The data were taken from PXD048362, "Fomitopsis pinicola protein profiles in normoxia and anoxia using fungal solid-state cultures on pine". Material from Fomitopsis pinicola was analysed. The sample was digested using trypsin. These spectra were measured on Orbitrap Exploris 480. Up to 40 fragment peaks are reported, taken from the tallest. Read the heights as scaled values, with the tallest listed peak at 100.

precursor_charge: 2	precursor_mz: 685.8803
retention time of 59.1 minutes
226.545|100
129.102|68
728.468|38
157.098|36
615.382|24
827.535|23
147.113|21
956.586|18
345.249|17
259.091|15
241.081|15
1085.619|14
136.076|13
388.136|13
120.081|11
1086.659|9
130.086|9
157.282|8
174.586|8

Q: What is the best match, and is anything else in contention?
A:
  GVEEEVINGVVVK | 99%

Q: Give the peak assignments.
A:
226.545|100 [?]
129.102|68 [a2]
728.468|38 [y7]
157.098|36 [b2]
615.382|24 [y6]
827.535|23 [y8]
147.113|21 [y1]
956.586|18 [y9]
345.249|17 [y3]
259.091|15 [int(EE)]
241.081|15 [int(EE-H2O)]
1085.619|14 [y10]
136.076|13 [?]
388.136|13 [int(EEE)]
120.081|11 [?]
1086.659|9 [?]
130.086|9 [y1-NH3]
157.282|8 [?]
174.586|8 [?]

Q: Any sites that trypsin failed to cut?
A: There are none.

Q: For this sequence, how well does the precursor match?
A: With a calculated m/z of 685.8799, the error comes to +0.5 ppm.

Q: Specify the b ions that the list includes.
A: b2.

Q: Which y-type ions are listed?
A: y1, y3, y6, y7, y8, y9 and y10.